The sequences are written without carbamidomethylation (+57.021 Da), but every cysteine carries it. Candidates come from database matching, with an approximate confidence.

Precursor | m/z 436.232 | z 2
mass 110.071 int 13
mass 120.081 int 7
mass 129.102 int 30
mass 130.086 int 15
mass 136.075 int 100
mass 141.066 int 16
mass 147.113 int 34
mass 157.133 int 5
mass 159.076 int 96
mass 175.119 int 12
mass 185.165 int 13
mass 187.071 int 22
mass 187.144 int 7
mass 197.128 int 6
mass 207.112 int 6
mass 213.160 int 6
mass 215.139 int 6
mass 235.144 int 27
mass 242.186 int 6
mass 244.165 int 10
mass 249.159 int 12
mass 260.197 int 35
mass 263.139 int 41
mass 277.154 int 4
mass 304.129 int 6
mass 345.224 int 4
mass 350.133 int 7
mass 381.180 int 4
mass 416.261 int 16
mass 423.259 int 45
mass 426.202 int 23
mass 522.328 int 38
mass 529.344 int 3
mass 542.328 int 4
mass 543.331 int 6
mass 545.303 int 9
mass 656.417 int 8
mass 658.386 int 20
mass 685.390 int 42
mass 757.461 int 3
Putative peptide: DAYVYLK
Confidence: 0.99
PTMs: none
Chemical formula: C42H62N8O12
Theoretical neutral mass: 870.4487 Da
Intensity explained: 75%
Bonds covered: 5 of 6
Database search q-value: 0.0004
Protein match: MICOS complex subunit MIC27 (APOOL, Q6UXV4)
Position in protein: 99-105
Taxon: Homo sapiens
Stretches of unproven order: D1-A2
Ion assignments: {"129.102": "y1-H2O", "130.086": "y1-NH3", "136.075": "immonium Y", "147.113": "y1", "159.076": "a2", "187.071": "b2", "235.144": "internal-YV-CO", "242.186": "y2-H2O", "249.159": "internal-YL-CO", "260.197": "y2", "263.139": "internal-YV", "277.154": "internal-YL", "350.133": "b3", "423.259": "y3", "426.202": "internal-YVY", "522.328": "y4", "685.390": "y5"}

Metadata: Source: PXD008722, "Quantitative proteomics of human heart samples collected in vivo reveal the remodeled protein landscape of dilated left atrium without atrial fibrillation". Sampled organism(s): Homo sapiens. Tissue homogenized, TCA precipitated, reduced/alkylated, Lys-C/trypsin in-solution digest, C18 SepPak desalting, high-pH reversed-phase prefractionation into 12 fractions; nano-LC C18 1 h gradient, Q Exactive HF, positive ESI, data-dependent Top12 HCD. The digest was prepared with trypsin. Fragmentation used: HCD.